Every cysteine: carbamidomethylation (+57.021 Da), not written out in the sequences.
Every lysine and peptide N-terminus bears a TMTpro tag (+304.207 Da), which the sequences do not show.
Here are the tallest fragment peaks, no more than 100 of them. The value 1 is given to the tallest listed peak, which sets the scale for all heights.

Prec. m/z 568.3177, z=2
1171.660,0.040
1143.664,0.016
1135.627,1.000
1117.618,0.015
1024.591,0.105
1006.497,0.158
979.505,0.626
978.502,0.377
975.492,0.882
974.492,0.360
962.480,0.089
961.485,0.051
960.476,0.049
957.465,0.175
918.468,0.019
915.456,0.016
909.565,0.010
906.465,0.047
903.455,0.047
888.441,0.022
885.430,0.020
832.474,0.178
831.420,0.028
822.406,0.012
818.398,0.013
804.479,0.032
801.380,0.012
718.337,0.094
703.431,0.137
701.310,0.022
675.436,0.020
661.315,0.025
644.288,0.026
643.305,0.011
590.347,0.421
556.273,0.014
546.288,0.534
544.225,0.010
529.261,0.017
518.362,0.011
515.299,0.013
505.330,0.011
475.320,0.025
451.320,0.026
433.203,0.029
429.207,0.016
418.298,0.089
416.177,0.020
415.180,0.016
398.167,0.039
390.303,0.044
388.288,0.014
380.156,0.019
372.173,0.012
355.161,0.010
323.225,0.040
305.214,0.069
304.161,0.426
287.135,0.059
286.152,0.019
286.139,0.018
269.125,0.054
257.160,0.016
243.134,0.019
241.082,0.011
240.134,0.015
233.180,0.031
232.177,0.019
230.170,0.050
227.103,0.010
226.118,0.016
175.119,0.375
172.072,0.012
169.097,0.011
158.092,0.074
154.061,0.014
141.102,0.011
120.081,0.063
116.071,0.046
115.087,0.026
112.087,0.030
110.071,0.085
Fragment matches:
y1 +R: 175.119
y2 +E: 304.161
y3 +E: 433.203
y4 +I: 546.288
y5 +D: 661.315
y6 +G: 718.337
b1 +I: 418.298
b2 +G: 475.320
b3 +D: 590.347
b4 +I: 703.431
b5 +E: 832.474
y1-NH3: 158.092
y2-H2O: 286.152
y2-NH3: 287.135
y3-NH3: 416.177
y4-NH3: 529.261
y5-H2O: 643.305
y5-NH3: 644.288
y6-NH3: 701.310
a1: 390.303
a4: 675.436
a5: 804.479
parent: 1135.627
int GDI: 286.139
int GDIE: 415.180
immonium R-NH3: 112.087
tag ion: 305.214
Top candidate: IGDIEER [99%]
Formula: C42[13C]7H83N11[15N]2O17 | Monoisotopic mass: 1134.6205 Da | Bond coverage: 6 of 6 | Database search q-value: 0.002 | Source protein: Rabphilin-3A (Rph3a, P47709) | Protein positions: 535-541 | Protein's organism: Rattus norvegicus

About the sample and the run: Taxonomy: Rattus norvegicus. Sample details: material: hippocampus; time: aged (70 weeks old at start); tmt mix: ethanol gavage and water gavage rats; fraction: 13. Peptides were generated by digestion with trypsin. Mass spectrometer used: Q Exactive HF.